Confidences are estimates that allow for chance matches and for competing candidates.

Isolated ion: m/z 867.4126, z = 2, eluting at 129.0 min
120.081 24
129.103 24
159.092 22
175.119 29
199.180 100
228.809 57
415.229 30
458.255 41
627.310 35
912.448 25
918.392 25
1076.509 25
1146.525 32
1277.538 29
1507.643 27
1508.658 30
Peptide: LIETMEVC(+57.02)NWPWR (99%)
Mods: carbamidomethylation on C8
Chemical formula: C78H116N20O21S2
Mass error: +2.4 ppm
Backbone bonds with an ion: 6 of 12
Organism: Caenorhabditis elegans
Ion assignments: {"159.092": "immonium W", "175.119": "y1+", "199.180": "a2+", "458.255": "y3+", "627.310": "y4-NH3+", "918.392": "y6+", "1146.525": "y8+", "1277.538": "y9+", "1507.643": "y11+", "1508.658": "y11+ iso1"}

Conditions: The sample was sourced from Caenorhabditis elegans. The sample: material: whole animals, neuronal proteins labelled by TurboID; genotype: pan-neuronal pkc-1(A160E) gain of function; pan-neuronal TurboID; time: young adult; extract: streptavidin-enriched proteins, total peptides. The proteins had been digested by trypsin. Peptides were fragmented with HCD and the spectra were recorded on Q Exactive HF.